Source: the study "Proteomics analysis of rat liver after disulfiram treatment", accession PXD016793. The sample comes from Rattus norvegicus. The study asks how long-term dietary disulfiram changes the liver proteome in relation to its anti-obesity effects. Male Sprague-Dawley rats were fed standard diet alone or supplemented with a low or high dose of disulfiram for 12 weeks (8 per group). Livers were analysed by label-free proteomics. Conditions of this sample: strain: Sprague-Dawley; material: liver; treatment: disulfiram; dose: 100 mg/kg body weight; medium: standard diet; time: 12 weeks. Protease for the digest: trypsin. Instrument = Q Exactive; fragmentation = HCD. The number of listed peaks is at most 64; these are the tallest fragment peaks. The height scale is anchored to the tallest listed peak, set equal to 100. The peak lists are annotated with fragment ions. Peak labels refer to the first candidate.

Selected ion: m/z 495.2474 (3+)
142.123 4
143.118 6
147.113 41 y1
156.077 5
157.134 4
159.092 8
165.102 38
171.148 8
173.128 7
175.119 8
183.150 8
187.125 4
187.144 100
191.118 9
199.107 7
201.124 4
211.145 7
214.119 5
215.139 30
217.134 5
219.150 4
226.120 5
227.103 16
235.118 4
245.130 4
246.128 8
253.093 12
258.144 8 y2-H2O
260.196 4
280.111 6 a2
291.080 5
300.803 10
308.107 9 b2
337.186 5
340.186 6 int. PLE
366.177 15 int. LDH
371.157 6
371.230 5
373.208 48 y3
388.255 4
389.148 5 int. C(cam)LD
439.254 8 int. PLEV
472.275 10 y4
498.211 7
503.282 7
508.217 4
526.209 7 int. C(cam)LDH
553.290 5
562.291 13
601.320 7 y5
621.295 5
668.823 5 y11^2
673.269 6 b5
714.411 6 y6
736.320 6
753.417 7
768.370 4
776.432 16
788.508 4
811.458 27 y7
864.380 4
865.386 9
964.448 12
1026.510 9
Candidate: FC(cam)LDHPLEVPEK (prob. 99%)
Mods: carbamidomethylation on C2
Monoisotopic mass: 1482.7177 Da
Precursor error: +1.8 ppm
Protein: Acyl-coenzyme A diphosphatase NUDT19 (Nudt19, Q6AYD9)
Measured neutral mass: 1482.720 Da
Residues whose order the peaks leave open: L3-H5, P10-E11